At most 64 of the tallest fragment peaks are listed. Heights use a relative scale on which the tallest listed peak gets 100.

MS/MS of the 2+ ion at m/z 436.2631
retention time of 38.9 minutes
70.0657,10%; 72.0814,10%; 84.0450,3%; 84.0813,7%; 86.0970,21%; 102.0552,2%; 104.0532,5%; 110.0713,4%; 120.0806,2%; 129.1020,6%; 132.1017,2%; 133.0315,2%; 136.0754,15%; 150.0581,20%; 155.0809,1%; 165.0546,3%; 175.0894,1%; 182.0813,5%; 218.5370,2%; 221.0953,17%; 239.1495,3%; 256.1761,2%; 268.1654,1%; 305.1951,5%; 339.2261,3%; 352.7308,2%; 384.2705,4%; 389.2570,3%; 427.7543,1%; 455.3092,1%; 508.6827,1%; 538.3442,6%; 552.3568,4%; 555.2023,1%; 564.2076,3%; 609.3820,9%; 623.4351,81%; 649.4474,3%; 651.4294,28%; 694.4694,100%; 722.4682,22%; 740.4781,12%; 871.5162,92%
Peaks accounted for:
150.0581  y1 +M
221.0953  y2 +A
256.1761  b2 +VR
384.2705  b3 +K
538.3442  b5 +PG
651.4294  b6 +I
722.4682  b7 +A
239.1495  b2-NH3
352.7308  b7-H2O++
623.4351  a6
694.4694  a7
871.5162  precursor
268.1654  int PGI
70.0657  imm(P)
72.0814  imm(V)
84.0813  imm(K-NH3)
86.0970  imm(L/I)
104.0532  imm(M)
Top candidate: VRKPGIAM
Confidence: very strong
Mods: none
Precursor error: +0.8 ppm
Bond coverage: 5 of 7
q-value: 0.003
Organism: Homo sapiens
Precursor neutral mass: 870.512 Da

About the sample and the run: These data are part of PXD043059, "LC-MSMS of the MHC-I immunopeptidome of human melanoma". Sample origin: Homo sapiens. Recorded for this sample: extract: MHC class I immunoprecipitated peptides. No protease was used to prepare these peptides. Tandem mass spectra were obtained on orbitrap.